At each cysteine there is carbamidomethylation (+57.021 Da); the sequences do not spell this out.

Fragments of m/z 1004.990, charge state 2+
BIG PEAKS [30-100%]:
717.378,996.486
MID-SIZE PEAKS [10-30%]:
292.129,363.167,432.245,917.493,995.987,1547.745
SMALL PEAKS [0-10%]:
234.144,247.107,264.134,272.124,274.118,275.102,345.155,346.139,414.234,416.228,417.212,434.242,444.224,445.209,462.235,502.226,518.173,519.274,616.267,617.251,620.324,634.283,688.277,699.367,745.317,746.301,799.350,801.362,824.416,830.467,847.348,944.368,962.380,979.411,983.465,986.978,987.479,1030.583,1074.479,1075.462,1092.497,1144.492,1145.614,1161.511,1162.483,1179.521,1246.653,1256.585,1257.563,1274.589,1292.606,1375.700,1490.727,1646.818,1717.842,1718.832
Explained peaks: 717.378 -> y7; 996.486 -> parent-NH3(2+); 995.987 -> parent-H2O(2+); 363.167 -> b3; 1547.745 -> y15; 432.245 -> y4; 292.129 -> b2; 917.493 -> y9; 264.134 -> a2; 830.467 -> y8; 1246.653 -> y12; 462.235 -> b4; 1030.583 -> y10; 1274.589 -> b12-H2O; 519.274 -> y5; 1646.818 -> y16; 445.209 -> b4-NH3; 346.139 -> b3-NH3; 1375.700 -> y13; 1718.832 -> y17 isotope; 444.224 -> b4-H2O; 1145.614 -> y11; 617.251 -> b6-NH3; 1717.842 -> y17; 699.367 -> y7-H2O; 1161.511 -> b11-H2O; 1490.727 -> b14; 746.301 -> b7-NH3; 1075.462 -> b10-NH3; 962.380 -> b9-NH3; 345.155 -> b3-H2O; 1292.606 -> b12; 502.226 -> b5-NH3; 1162.483 -> b11-NH3; 1092.497 -> b10; 847.348 -> b8-NH3; 616.267 -> b6-H2O; 1179.521 -> b11; 745.317 -> b7-H2O; 234.144 -> y2; 274.118 -> b2-H2O; 620.324 -> y6; 1074.479 -> b10-H2O; 434.242 -> a4; 979.411 -> b9; 275.102 -> b2-NH3; 634.283 -> b6; 272.124 -> internal-VGD; 414.234 -> y4-H2O
Top hit: QYAVGDETDLSIPTSPTSK (99%)
Bonds covered: 14 of 18; Residues whose order the peaks leave open: Q1-Y2, G5-D6, P16-T17, S18-K19

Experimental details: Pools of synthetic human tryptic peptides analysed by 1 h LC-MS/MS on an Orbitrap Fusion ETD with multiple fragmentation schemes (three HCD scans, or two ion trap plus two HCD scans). Fragmentation by HCD. These are synthetic peptides, not a digest.